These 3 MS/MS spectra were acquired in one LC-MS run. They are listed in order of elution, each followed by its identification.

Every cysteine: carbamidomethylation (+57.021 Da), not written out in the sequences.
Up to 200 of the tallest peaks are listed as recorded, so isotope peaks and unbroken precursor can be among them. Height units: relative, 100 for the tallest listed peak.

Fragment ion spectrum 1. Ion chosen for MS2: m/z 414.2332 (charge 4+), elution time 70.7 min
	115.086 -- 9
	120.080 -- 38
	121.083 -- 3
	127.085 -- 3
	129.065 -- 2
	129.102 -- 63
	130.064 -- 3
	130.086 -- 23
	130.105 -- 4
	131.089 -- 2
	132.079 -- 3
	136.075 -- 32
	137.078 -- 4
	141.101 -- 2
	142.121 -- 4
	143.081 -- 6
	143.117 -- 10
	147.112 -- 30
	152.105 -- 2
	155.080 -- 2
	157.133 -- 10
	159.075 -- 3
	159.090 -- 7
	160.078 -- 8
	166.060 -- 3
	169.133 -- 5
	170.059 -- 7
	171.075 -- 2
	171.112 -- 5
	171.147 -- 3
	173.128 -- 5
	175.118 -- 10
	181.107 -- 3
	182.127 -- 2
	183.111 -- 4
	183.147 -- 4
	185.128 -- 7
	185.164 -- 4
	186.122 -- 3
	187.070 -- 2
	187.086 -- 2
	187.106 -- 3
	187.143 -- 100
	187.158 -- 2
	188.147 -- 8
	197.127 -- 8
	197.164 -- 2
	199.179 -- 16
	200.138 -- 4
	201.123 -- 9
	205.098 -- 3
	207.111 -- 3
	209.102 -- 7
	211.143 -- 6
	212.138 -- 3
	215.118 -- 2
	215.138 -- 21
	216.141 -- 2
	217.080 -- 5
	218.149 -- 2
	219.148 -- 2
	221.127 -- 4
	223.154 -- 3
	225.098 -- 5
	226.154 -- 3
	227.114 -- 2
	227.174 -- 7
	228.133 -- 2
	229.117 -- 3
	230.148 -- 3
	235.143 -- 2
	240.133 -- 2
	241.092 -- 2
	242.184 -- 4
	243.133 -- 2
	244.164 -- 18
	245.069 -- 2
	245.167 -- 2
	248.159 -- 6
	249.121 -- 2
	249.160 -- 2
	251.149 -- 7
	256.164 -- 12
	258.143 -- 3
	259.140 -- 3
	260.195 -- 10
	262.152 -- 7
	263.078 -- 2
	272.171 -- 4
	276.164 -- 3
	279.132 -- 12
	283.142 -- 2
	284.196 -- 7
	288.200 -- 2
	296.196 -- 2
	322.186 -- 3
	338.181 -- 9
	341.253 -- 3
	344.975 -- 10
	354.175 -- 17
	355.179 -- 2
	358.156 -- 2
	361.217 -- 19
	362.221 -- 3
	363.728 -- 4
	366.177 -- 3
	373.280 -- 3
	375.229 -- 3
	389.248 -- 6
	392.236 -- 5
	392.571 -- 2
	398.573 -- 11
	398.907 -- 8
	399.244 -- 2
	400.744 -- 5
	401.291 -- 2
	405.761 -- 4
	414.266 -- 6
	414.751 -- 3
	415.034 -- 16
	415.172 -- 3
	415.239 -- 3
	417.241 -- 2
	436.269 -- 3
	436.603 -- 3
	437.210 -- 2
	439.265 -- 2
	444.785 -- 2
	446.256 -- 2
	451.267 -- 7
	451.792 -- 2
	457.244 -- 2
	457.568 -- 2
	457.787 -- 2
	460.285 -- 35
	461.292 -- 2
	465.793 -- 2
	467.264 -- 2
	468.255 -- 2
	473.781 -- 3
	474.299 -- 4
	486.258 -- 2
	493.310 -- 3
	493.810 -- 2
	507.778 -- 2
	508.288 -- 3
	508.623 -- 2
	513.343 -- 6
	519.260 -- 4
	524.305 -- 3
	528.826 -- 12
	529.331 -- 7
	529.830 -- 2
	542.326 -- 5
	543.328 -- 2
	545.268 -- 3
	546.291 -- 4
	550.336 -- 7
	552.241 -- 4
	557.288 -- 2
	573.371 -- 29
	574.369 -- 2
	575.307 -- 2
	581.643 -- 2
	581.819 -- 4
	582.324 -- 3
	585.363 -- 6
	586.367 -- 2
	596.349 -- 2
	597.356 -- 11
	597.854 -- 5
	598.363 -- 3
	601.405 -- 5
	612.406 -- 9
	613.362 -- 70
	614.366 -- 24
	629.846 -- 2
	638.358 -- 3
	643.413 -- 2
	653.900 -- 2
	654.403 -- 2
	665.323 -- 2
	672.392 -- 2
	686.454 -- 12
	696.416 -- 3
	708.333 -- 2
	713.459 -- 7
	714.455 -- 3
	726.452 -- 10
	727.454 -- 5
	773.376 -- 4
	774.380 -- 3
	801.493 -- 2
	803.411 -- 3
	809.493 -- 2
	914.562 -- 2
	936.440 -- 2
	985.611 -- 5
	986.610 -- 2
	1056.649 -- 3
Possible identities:
1. MTDIHAAIGRVQLTK, 90%
Annotated peaks: y1-H2O 129.102; y1-NH3 130.086; y1-H2O isotope 130.105; y1-NH3 isotope 131.089; y1 147.112; a2 205.098; y2-H2O 230.148; y2 248.159; y2 isotope 249.160; y6-H2O++ 363.728; y11+++ 398.573; y11+++ isotope 398.907; y11+++ 2nd isotope 399.244; y12+++ 436.269; y12+++ isotope 436.603; y8++ 457.787; y9++ 493.310; y9++ isotope 493.810; y14+++ 508.288; y14+++ isotope 508.623; y10++ 528.826; y10++ isotope 529.331; y10++ 2nd isotope 529.830; y11++ 597.356; y11++ isotope 597.854; y12++ 653.900; y12++ isotope 654.403; y6-H2O 726.452; y6-H2O isotope 727.454; y7 801.493; y8 914.562; y9 985.611; y9 isotope 986.610; y10 1056.649

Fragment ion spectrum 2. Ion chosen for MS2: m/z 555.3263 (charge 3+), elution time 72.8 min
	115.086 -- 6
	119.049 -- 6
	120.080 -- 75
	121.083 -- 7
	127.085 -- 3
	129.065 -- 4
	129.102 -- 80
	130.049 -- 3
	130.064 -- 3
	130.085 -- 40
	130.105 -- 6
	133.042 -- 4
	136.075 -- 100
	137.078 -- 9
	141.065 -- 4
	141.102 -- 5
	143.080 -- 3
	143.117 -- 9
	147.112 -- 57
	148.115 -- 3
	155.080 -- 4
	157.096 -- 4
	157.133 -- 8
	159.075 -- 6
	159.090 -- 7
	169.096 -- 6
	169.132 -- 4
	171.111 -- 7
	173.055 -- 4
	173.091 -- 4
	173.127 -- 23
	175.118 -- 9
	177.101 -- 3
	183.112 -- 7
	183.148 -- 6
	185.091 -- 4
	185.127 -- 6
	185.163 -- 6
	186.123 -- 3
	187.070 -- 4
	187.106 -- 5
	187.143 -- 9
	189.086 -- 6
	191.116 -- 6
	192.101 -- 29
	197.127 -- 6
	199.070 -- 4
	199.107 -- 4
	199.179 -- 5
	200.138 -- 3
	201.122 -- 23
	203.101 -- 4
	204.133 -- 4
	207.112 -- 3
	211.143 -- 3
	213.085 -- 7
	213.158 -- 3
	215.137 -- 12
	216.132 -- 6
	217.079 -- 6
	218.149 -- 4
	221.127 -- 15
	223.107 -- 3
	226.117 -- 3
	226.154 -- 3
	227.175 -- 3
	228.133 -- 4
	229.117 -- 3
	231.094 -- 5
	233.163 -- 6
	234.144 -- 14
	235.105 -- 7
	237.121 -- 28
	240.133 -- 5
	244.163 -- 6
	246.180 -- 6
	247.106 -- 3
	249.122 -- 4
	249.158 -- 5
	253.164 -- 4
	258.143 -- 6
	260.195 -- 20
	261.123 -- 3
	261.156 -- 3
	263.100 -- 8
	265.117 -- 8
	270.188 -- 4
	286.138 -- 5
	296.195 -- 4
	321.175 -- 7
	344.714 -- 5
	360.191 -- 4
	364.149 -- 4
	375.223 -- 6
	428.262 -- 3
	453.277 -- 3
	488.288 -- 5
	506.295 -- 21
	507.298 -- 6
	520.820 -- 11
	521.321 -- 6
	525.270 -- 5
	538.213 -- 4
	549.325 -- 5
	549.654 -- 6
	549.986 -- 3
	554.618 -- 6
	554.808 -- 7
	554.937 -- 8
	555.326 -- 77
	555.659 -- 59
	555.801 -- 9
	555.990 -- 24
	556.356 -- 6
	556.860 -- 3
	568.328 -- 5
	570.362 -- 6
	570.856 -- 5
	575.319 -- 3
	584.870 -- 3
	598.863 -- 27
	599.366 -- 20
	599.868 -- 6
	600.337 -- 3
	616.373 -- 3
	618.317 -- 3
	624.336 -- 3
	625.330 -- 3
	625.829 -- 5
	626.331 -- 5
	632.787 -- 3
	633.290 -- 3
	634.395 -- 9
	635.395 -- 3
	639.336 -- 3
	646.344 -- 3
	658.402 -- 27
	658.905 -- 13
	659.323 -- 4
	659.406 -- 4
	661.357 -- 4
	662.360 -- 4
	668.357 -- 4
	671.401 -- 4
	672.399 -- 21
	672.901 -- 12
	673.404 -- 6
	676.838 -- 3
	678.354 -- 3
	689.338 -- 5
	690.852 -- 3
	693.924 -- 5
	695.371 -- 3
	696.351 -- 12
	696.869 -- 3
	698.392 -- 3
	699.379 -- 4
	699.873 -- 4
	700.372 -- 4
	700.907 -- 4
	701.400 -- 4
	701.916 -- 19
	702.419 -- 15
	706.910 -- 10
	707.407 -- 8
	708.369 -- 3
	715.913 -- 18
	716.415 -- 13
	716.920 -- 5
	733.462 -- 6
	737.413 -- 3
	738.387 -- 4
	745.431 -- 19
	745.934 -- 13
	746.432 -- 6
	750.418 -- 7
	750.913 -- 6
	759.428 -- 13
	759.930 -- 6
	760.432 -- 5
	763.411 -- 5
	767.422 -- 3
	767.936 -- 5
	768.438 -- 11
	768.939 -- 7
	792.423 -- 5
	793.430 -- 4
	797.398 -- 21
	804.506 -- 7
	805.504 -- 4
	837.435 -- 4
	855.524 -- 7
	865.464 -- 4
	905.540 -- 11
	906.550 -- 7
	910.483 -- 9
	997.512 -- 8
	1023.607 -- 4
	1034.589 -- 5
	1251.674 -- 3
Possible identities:
1. IRVYRLAPAVGFSSK, 99%
Annotated peaks: immonium F 120.080; immonium F isotope 121.083; b2-NH3++ 127.085; y1-H2O 129.102; y1-NH3 130.085; immonium Y 136.075; immonium Y isotope 137.078; y1 147.112; y1 isotope 148.115; y2-H2O 216.132; internal-AVG 228.133; y2 234.144; internal-APA 240.133; b2-NH3 253.164; b2 270.188; y3 321.175; b5++ 344.714; b7-NH3++ 428.262; b9++ 520.820; b9++ isotope 521.321; parent-H2O+++ 549.325; parent-NH3+++ 549.654; parent-NH3+++ isotope 549.986; parent+++ 555.326; parent+++ isotope 555.659; parent+++ 2nd isotope 555.990; b11++ 598.863; b11++ isotope 599.366; b11++ 2nd isotope 599.868; y6 624.336; b5-NH3 671.401; b12++ 672.399; b12++ isotope 672.901; b12++ 2nd isotope 673.404; y7 695.371; b13-H2O++ 706.910; b13-H2O++ isotope 707.407; b13++ 715.913; b13++ isotope 716.415; b13++ 2nd isotope 716.920; b14-H2O++ 750.418; b14-H2O++ isotope 750.913; b14++ 759.428; b14++ isotope 759.930; b14++ 2nd isotope 760.432; y14-NH3++ 767.422; y8 792.423; y8 isotope 793.430; b7-NH3 855.524; b9-NH3 1023.607

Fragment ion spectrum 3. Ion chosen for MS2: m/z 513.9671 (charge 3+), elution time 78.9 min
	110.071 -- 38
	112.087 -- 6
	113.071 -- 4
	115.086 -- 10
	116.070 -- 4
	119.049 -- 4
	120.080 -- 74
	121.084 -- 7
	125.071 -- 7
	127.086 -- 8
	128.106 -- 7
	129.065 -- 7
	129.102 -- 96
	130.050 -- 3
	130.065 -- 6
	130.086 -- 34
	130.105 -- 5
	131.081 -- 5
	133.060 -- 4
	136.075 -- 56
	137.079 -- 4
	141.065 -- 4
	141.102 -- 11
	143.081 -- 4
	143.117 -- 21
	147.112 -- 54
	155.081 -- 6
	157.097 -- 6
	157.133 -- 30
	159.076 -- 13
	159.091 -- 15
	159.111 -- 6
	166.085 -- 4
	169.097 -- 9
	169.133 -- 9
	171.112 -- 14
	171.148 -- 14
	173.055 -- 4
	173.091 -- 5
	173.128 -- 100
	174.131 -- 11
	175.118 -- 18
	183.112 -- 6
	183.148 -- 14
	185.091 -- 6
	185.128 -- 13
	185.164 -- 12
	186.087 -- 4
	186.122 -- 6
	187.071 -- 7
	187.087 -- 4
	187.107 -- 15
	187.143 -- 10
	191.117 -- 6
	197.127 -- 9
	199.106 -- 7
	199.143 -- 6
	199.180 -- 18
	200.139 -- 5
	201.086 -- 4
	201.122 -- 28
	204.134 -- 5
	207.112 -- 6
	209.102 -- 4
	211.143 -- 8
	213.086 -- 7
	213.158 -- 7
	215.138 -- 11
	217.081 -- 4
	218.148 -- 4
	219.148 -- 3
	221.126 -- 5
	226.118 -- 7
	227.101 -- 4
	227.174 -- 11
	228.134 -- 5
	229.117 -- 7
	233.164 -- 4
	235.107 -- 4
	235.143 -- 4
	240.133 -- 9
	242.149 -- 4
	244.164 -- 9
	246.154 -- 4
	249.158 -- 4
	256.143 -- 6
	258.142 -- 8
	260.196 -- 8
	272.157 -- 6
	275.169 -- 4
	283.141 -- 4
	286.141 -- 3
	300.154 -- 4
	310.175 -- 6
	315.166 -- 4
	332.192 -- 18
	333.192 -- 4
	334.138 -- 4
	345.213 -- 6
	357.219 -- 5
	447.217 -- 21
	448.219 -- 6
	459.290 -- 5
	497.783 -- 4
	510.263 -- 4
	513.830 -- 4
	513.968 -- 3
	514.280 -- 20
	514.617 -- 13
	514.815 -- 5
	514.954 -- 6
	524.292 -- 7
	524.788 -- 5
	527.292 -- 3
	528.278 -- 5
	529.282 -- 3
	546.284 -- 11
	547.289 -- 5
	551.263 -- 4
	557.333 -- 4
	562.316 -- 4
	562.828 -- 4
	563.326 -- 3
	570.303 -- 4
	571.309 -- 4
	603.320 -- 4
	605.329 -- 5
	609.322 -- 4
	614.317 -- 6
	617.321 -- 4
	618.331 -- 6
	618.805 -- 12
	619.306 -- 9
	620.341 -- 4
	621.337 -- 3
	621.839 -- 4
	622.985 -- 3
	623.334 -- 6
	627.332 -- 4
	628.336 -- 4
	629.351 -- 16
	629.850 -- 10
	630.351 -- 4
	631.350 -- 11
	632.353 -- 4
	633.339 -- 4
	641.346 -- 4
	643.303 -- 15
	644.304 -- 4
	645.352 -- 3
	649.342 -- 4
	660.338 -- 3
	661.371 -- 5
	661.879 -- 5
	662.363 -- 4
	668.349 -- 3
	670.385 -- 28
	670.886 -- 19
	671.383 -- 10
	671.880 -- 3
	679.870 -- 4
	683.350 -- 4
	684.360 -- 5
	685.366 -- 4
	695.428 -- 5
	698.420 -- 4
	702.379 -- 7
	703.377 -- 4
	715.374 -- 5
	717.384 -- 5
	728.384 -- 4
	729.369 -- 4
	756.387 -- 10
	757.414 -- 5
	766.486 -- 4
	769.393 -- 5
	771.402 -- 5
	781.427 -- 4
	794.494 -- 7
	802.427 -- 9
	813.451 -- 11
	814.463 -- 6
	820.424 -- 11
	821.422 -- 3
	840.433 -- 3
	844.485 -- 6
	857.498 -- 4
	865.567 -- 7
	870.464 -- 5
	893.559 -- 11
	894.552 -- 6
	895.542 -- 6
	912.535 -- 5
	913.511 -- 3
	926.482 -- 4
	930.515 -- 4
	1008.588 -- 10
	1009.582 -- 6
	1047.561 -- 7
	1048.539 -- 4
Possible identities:
1. SITVRIPAGVVDGQK, 98%
Annotated peaks: immonium R-NH3 112.087; y1-H2O 129.102; y1-NH3 130.086; y1 147.112; a2 173.128; a2 isotope 174.131; b2-H2O 183.112; b2 201.122; internal-PAG 226.118; internal-AGV 228.134; y2-NH3 258.142; y2 275.169; y3-NH3 315.166; y3 332.192; y3 isotope 333.192; y4 447.217; y4 isotope 448.219; parent+++ 513.968; y5-H2O 528.278; y5 546.284; y5 isotope 547.289; b5 557.333; y6 645.352; y13-NH3++ 661.879; y13++ 670.385; y13++ isotope 670.886; y13++ 2nd isotope 671.383; y13++ 3rd isotope 671.880; y7-H2O 684.360; y7-H2O isotope 685.366; y7 702.379; y7 isotope 703.377; y8-NH3 756.387; y9 870.464

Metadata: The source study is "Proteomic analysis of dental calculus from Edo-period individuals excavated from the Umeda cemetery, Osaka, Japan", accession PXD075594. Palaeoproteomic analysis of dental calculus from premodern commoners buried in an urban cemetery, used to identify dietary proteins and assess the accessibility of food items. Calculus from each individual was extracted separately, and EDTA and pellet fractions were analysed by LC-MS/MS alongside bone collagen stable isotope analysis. Sample details: organism: Homo sapiens; material: dental calculus (archaeological). The digestion used trypsin. Fragmentation by HCD; spectra measured on Q Exactive Plus.